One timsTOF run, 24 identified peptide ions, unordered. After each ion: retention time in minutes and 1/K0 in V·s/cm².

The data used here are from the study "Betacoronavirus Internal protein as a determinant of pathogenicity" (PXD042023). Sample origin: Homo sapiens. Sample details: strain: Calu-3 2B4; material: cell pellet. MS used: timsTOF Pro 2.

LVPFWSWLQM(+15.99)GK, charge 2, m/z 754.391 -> 1/K0 1.044, RT 52.5 min
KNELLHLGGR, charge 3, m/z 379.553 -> 1/K0 0.755, RT 16.7 min
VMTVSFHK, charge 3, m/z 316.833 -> 1/K0 0.684, RT 18.4 min
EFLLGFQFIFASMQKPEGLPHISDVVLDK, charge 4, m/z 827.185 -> 1/K0 0.988, RT 55.9 min
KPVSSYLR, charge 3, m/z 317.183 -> 1/K0 0.672, RT 13.3 min
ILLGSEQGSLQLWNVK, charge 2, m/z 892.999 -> 1/K0 1.134, RT 46.0 min
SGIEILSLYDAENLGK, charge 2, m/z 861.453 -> 1/K0 1.192, RT 48.3 min
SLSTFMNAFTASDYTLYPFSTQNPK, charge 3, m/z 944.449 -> 1/K0 1.099, RT 53.8 min
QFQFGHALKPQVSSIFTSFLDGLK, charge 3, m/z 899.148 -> 1/K0 1.071, RT 51.6 min
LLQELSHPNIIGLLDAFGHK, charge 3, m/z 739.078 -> 1/K0 1.025, RT 50.4 min
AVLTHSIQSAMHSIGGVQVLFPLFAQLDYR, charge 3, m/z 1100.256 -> 1/K0 1.173, RT 53.9 min
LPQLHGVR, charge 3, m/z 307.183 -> 1/K0 0.688, RT 17.7 min
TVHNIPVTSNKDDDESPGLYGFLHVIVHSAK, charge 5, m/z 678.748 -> 1/K0 0.950, RT 41.7 min
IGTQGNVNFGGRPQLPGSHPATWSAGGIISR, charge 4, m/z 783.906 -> 1/K0 1.011, RT 37.6 min
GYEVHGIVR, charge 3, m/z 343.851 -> 1/K0 0.738, RT 17.8 min
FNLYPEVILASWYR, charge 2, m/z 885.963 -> 1/K0 1.115, RT 54.5 min
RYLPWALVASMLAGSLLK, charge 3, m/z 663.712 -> 1/K0 0.877, RT 57.6 min
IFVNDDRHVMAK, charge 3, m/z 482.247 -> 1/K0 0.799, RT 18.0 min
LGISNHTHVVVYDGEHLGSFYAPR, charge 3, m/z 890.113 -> 1/K0 1.041, RT 35.5 min
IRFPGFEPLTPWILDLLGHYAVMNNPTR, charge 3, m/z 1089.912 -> 1/K0 1.238, RT 57.9 min
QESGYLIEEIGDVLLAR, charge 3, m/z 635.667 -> 1/K0 0.941, RT 55.3 min
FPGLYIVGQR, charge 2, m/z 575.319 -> 1/K0 0.891, RT 40.9 min
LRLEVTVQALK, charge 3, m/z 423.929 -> 1/K0 0.768, RT 34.7 min
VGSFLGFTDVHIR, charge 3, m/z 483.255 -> 1/K0 0.788, RT 41.2 min